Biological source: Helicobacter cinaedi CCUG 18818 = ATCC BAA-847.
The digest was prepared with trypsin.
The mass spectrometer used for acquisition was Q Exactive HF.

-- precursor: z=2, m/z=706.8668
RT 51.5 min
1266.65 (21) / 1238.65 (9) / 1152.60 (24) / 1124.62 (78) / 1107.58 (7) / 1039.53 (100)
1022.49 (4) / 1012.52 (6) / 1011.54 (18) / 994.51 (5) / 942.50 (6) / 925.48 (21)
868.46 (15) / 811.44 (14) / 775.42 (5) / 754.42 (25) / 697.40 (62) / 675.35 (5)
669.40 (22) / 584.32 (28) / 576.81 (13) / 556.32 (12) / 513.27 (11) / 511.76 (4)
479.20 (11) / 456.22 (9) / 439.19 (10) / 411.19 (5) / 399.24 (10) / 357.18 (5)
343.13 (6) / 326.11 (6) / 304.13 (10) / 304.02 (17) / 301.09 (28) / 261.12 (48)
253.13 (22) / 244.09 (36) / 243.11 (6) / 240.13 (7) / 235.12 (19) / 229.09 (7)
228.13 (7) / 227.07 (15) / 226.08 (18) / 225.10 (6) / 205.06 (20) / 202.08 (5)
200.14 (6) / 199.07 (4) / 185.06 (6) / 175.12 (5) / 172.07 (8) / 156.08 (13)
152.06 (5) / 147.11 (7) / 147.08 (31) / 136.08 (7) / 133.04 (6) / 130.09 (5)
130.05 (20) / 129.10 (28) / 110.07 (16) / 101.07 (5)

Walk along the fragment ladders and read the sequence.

The neutral mass is 1411.719 Da for the 2+ precursor at m/z 706.8668.

With a proton (1.007) as the starting point, the b ladder from the N-terminus reads:
b ion 399.24: +398.23 = a gap of unknown composition
b ion 513.27: +114.03 = N
b ion 584.32: +71.05 = A
b ion 697.40: +113.08 = L/I
b ion 754.42: +57.02 = G
b ion 811.44: +57.02 = G
b ion 868.46: +57.02 = G
b ion 925.48: +57.02 = G
b ion 1039.53: +114.05 = N
b ion 1152.60: +113.07 = L/I
b ion 1266.65: +114.05 = N
The whole peptide (MH+ - H2O) lies 128.07 above the last b ion, matching Q

Result: [gap 398.23]NALGGGGNLNQ, incomplete where a mass is shown. L = Leu or Ile.

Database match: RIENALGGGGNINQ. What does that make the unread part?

The gap of 398.23 is RIE, calculated 398.228.
Whole peptide: calculated 1411.717 Da, measured 1411.719.

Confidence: 99%
Identified fragments: 101.07 (immonium Q), 130.05 (y1-NH3), 147.08 (y1), 172.07 (GN internal), 200.14 (NI-CO internal), 228.13 (NI internal), 229.09 (GGN internal), 243.11 (y2-H2O), 244.09 (y2-NH3), 261.12 (y2), 357.18 (y3-NH3), 399.24 (b3), 511.76 (b11-NH3++), 513.27 (b4), 556.32 (a5), 576.81 (b12++), 584.32 (b5), 669.40 (a6), 697.40 (b6), 754.42 (b7), 811.44 (b8), 868.46 (b9), 925.48 (b10), 1011.54 (a11), 1022.49 (b11-NH3), 1039.53 (b11), 1124.62 (a12), 1152.60 (b12), 1238.65 (a13), 1266.65 (b13)